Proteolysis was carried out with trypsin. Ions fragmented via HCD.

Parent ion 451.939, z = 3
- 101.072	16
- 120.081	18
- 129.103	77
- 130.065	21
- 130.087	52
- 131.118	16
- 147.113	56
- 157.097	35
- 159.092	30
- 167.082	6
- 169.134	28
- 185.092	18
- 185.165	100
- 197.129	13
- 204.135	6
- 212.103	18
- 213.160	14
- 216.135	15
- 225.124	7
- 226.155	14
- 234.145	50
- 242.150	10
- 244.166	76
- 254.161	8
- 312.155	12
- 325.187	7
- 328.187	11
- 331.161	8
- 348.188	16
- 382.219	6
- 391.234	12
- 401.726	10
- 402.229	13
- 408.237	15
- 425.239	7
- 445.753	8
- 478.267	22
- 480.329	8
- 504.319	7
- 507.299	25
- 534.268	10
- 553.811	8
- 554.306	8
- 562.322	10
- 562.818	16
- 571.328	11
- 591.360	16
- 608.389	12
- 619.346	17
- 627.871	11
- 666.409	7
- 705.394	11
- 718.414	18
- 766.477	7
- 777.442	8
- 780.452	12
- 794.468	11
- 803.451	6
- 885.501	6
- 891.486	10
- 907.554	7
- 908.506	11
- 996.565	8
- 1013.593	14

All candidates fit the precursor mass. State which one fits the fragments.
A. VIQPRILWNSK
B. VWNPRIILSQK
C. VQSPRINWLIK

Option A: VIQPRILWNSK. Count the b and y ions that match: 9 for A, 2 for B and 2 for C.

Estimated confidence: 0.98
Marked peaks: imm. Q 101.072; y1-H2O 129.103; y1-NH3 130.087; y1 147.113; imm. W 159.092; a2 185.165; b2 213.160; y2-H2O 216.135; y2 234.145; IQ internal 242.150; PR internal 254.161; y3-NH3 331.161; y3 348.188; QPR internal 382.219; PRIL internal 480.329; y8(2+) 507.299; y4 534.268; y9-H2O(2+) 562.322; y9-NH3(2+) 562.818; y9(2+) 571.328; y10(2+) 627.871; PRILW internal 666.409; PRILWN internal 780.452; y8-NH3 996.565; y8 1013.593
Likely also present: SPVDLFPK, 2+, precursor 451.75. Ions: b2 185.092; y2 244.166; y3 391.234; y4 504.319; y5 619.346; y6 718.414